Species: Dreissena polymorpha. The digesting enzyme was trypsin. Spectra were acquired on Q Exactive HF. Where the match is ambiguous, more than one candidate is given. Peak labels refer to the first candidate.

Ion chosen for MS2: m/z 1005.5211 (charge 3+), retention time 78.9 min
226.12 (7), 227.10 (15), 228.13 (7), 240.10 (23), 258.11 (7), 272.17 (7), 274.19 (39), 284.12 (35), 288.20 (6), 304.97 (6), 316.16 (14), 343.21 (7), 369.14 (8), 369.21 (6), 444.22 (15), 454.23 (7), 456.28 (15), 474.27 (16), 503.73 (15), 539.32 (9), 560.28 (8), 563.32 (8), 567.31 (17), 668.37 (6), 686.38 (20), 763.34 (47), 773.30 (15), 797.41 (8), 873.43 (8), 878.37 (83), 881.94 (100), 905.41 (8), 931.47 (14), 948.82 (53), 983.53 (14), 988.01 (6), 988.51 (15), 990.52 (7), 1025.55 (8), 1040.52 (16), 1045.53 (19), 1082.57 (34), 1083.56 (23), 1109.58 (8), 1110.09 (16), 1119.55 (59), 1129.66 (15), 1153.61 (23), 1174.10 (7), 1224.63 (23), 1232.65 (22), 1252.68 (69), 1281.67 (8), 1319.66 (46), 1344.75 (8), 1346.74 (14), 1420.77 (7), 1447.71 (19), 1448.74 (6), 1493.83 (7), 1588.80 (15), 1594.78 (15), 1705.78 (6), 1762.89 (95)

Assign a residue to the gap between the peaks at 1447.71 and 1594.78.
The gap is 147.07, which matches phenylalanine (F), residue mass 147.07.

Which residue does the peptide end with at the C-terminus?
The residue is arginine (R).

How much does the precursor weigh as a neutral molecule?
First m/z − 1.00728, then × 3: 3013.541 Da.

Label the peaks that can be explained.
227.10	internal PE
228.13	b3
274.19	y2
284.12	internal GPE
316.16	internal PAF
444.22	internal PAFQ
454.23	b5
456.28	internal KDLV
474.27	y4
503.73	y8 2+
539.32	a6
560.28	y9 2+
567.31	b6
668.37	b7
763.34	y6
797.41	b8
873.43	y15-NH3 2+
878.37	y7
881.94	y15 2+
931.47	y16 2+
948.82	y25 3+
988.01	y17 2+
1040.52	b10
1045.53	y18 2+
1109.58	y19 2+
1110.09	y19 2+ 13C
1119.55	y9
1153.61	b11
1174.10	y20 2+
1224.63	y21 2+
1252.68	b12
1319.66	y11
1420.77	b14
1447.71	y12
1594.78	y13
1762.89	y15

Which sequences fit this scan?
AVGPEITEKDLVPAFQSLLKDC(+57.02)EAEVR (firm, 99%)